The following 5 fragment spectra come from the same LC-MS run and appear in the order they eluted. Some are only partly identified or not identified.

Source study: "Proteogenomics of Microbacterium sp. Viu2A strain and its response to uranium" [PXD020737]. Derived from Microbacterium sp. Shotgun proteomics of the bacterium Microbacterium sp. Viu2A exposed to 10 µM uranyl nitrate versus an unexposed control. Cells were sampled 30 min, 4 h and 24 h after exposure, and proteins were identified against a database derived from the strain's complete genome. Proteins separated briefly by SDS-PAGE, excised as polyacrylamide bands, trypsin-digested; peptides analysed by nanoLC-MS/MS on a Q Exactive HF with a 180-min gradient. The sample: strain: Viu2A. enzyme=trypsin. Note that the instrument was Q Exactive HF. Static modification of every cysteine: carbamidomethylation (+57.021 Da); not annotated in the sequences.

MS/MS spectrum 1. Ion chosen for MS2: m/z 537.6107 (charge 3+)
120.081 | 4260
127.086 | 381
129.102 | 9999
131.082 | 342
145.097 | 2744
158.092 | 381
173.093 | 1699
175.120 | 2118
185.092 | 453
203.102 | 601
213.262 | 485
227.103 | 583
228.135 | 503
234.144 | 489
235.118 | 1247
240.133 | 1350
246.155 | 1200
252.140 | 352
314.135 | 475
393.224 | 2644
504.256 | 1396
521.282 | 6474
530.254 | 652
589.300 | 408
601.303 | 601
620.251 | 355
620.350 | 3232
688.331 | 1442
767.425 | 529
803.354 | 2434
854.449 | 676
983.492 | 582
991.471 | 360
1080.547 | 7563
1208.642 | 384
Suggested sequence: no peptide assigned

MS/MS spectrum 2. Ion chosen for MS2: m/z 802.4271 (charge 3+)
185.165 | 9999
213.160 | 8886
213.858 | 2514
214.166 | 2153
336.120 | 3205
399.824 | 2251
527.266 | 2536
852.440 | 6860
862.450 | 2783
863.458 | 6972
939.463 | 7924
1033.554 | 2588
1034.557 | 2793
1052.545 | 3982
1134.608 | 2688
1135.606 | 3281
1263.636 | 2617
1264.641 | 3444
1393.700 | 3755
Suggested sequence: no reliable match

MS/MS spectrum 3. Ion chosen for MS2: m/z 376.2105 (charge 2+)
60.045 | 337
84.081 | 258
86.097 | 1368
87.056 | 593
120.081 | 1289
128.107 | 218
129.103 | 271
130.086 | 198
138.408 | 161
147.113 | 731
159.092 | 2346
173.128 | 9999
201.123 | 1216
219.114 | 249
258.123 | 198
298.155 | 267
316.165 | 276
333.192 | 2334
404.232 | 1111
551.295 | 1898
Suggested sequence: no reliable match

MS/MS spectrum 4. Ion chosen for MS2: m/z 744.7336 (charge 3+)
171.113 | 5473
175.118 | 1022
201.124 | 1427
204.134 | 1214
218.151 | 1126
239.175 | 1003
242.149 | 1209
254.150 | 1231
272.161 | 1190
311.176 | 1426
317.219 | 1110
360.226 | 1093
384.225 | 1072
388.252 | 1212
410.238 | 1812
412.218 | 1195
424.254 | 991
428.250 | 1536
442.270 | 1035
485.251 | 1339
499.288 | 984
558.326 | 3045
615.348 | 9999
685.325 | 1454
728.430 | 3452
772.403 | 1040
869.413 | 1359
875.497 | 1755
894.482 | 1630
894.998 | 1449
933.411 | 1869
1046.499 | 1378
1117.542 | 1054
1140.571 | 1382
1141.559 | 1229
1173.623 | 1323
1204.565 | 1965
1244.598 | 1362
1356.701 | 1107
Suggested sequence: no reliable match
Some peaks fit a peptide that may have been co-isolated: AGISDPGRPTGSFLFLGPTGVGK/3 at m/z 744.40, with y2 at 204.134; b3 at 242.149; y4 at 360.226; y6 at 558.326; y7 at 615.348; y8 at 728.430; y9 at 875.497

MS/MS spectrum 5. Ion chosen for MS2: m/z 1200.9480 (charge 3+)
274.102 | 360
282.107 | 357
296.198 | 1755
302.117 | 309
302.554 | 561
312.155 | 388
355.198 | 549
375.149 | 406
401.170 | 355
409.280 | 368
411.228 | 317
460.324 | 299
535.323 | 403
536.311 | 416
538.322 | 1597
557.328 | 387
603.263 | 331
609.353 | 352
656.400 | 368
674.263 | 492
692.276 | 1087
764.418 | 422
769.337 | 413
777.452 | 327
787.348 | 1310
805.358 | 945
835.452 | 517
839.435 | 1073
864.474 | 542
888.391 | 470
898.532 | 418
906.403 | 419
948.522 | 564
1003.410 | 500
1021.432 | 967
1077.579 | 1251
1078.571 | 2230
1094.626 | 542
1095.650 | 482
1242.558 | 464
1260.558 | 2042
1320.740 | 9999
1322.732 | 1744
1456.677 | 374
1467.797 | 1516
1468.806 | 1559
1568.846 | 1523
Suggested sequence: unknown